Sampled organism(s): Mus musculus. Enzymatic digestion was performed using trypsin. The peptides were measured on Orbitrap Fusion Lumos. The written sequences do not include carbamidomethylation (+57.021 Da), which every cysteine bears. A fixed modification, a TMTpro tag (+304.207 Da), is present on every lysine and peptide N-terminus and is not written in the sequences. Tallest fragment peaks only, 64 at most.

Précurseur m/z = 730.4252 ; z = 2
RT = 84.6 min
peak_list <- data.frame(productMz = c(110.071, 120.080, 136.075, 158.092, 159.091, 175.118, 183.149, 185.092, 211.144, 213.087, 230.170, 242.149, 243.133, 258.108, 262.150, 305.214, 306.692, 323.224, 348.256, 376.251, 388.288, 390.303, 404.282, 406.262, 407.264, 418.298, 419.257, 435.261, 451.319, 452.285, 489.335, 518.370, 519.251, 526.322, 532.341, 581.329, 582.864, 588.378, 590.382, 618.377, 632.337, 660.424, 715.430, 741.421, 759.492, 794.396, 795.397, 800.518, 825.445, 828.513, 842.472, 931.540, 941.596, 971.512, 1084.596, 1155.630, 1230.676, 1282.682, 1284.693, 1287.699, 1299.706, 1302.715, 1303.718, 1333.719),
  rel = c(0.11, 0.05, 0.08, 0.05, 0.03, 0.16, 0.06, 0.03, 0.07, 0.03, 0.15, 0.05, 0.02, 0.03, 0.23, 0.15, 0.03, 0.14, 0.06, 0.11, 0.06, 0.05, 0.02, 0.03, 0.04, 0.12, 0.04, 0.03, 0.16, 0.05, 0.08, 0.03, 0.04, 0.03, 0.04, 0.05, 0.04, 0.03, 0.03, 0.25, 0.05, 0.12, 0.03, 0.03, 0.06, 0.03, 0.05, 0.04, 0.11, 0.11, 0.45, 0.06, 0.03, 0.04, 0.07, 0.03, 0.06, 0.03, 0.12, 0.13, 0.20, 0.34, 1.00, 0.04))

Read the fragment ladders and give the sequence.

The neutral mass is 1458.836 Da for the 2+ precursor at m/z 730.4252.

y-ion series, C-terminus onward, starting at 19.018 (water plus a proton):
y1 175.118: +156.100 = R
y2 262.150: +87.032 = S
y4 519.251: +257.101 = maybe A + W, or C(+57.02) + P, or E + Q; order not shown
y5 632.337: +113.086 = L/I
y7 842.472: +210.135 = maybe L/I + P; order not shown
y8 971.512: +129.040 = E
y9 1084.596: +113.084 = L/I
Whole peptide (MH+) minus the last y ion: 375.25 = A with the terminal +304.21

The b-ion series, read from the N-terminus, with a start of 1.007 (one proton):
b1 376.251: +375.244 = A with the terminal +304.21
b2 489.335: +113.084 = L/I
b3 618.377: +129.042 = E
b4 715.430: +97.053 = P
b5 828.513: +113.083 = L/I
b6 941.596: +113.083 = L/I

Partial sequence: ALEPLL<gap 257.101>SR. Any L could be I.

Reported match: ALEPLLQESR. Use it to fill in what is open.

The gap of 257.101 is QE, calculated 257.101.
The peptide's calculated mass is 1458.837 Da.

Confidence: confident, 99%
Peak labels:
  842.472 y7
  618.377 b3
  262.150 y2
  175.118 y1
  305.214 tag ion
  376.251 b1
  828.513 b5
  825.445 y7-17
  489.335 b2
  1084.596 y9
  348.256 a1
  452.285 internal PLLQ
  632.337 y5
  581.329 internal PLLQE
  158.092 y1-17
  519.251 y4
  971.512 y8
  800.518 a5
  715.430 b4
  941.596 b6
  590.382 a3